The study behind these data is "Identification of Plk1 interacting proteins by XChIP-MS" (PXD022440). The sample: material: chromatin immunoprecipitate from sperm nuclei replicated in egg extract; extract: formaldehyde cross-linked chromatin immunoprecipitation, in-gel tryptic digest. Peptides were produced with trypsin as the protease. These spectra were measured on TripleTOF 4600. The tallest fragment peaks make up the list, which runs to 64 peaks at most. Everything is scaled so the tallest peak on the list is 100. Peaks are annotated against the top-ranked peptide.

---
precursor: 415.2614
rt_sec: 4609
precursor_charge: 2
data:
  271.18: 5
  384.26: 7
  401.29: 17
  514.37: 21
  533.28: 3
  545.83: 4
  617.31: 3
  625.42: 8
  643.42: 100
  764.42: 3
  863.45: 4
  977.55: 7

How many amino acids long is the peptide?
A total of 7 residues.

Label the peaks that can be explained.
271.18 y2-NH3
384.26 y3-NH3
401.29 y3
514.37 y4
643.42 y5

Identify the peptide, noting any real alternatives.
SVEIILR
Probability correct: 99%

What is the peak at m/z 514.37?
m/z 514.37, ion y4, the last 4 residues (IILR), charge 1+.

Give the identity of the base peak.
The m/z 643.42 peak is y5, meaning the last 5 residues (EIILR), charge 1+.

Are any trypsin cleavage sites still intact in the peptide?
Zero missed sites.